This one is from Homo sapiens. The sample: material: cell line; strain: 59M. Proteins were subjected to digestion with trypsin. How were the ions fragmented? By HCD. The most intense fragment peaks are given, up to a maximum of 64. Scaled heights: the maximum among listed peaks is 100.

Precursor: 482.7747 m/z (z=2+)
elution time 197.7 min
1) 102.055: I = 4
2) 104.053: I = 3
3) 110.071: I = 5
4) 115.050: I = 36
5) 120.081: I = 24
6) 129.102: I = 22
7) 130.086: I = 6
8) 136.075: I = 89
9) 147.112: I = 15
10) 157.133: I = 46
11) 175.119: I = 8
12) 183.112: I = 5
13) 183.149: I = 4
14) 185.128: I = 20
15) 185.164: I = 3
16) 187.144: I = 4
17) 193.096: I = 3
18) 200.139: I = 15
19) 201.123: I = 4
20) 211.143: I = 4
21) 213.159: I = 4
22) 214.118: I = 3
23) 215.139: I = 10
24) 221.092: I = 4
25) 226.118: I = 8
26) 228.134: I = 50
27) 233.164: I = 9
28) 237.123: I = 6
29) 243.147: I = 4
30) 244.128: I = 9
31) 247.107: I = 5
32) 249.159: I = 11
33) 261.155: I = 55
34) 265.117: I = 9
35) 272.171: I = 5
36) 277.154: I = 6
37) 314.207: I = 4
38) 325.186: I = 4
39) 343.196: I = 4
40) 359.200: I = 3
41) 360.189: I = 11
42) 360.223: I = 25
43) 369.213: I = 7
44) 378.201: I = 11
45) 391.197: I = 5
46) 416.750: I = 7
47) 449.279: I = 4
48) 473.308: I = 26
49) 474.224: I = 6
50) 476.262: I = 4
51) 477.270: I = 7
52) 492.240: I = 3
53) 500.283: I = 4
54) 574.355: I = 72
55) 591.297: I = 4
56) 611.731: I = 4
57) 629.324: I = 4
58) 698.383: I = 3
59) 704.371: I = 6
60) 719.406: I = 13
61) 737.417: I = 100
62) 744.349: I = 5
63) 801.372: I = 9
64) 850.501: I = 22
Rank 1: [+43.0058]-ALYTLVNK, 99%
Modified residues: carbamylation on the N-terminus
Elemental formula: C44H73N11O13
Theoretical neutral mass: 963.5389 Da
Error: -4.2 ppm
Explained intensity: 76%
Source protein: Small ribosomal subunit protein mS27 (MRPS27, Q92552)
Protein's organism: Homo sapiens
Precursor neutral mass: 963.535 Da
Stretches of unproven order: none
Explained peaks: b1 115.050 | y1-H2O 129.102 | y1-NH3 130.086 | immonium Y 136.075 | y1 147.112 | int. LV-CO 185.164 | int. TL-CO 187.144 | a2 200.139 | int. LV 213.159 | int. VN 214.118 | int. TL 215.139 | b2 228.134 | int. YT-CO 237.123 | y2-H2O 243.147 | y2-NH3 244.128 | int. YT-H2O 247.107 | int. LY-CO 249.159 | y2 261.155 | int. YT 265.117 | int. LY 277.154 | int. TLV 314.207 | y3-NH3 343.196 | int. LYT-H2O 360.189 | y3 360.223 | y6^2+ 369.213 | int. LYT 378.201 | b3 391.197 | y7-H2O^2+ 416.750 | y4 473.308 | int. YTLV 477.270 | b4 492.240 | y5 574.355 | y6-H2O 719.406 | y6 737.417 | y7 850.501